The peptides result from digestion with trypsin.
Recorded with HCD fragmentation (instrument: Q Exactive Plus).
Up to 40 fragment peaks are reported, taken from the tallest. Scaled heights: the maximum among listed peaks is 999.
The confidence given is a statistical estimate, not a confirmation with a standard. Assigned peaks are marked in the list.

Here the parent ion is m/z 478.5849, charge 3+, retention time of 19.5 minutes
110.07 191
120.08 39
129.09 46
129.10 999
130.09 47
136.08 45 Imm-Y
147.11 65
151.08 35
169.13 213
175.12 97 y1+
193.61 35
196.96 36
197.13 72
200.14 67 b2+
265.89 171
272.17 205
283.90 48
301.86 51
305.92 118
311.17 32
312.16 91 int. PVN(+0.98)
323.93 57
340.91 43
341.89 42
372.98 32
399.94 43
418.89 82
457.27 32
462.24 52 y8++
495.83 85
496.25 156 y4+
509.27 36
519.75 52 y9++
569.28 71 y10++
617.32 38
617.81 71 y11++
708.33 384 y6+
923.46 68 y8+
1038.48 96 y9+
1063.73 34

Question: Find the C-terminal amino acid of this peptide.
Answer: Arginine, i.e. R.

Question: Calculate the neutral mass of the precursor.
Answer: 1432.733 Da, calculated as (m/z − 1.00728) × 3.

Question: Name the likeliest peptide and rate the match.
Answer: AKPVN(+0.98)SKPDSAYR
Chance of being right: 99%

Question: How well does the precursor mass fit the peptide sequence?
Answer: The expected m/z is 478.5843, making the error +1.3 ppm.